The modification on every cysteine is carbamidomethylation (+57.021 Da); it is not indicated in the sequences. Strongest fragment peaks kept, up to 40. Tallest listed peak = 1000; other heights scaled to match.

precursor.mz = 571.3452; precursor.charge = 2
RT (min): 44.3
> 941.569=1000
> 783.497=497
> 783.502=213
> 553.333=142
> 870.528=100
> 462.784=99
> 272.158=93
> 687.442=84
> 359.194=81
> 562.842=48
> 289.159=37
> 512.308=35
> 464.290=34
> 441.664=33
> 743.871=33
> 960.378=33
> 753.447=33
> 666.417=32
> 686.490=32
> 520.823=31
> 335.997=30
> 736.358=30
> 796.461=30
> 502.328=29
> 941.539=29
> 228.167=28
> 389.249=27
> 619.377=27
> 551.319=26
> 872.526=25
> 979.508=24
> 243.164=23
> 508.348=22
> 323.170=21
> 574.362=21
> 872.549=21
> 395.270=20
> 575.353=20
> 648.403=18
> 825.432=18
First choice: TVASPLALIEK
Probability correct: 0.99
Mods: none; Molecular formula: C52H92N12O16; Monoisotopic mass: 1140.6754 Da; Error: +0.4 ppm; Share of listed intensity explained: 63%; Bond coverage: 6 of 10; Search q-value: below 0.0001; Source protein: Putative pre-16S rRNA nuclease (CCNA_02521, B8GZJ7); Position in protein: 39-49; Neutral mass: 1140.676 Da; Order not shown by the fragments: P5-A7, I9-K11
Labelled peaks:
502.328,y4
783.497,y7 +PLA
870.528,y8 +S
941.569,y9 +A
520.823,y10²⁺ +V
272.158,b3 +TVA
359.194,b4 +S
753.447,b8
512.308,y10-NH3²⁺
551.319,b6-H2O
562.842,prec-NH3²⁺
508.348,int. PLALI

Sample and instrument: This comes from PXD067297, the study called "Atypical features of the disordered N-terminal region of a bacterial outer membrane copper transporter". The sample comes from Caulobacter vibrioides NA1000. The protein sample was treated with trypsin for digestion. The data come from timsTOF Pro.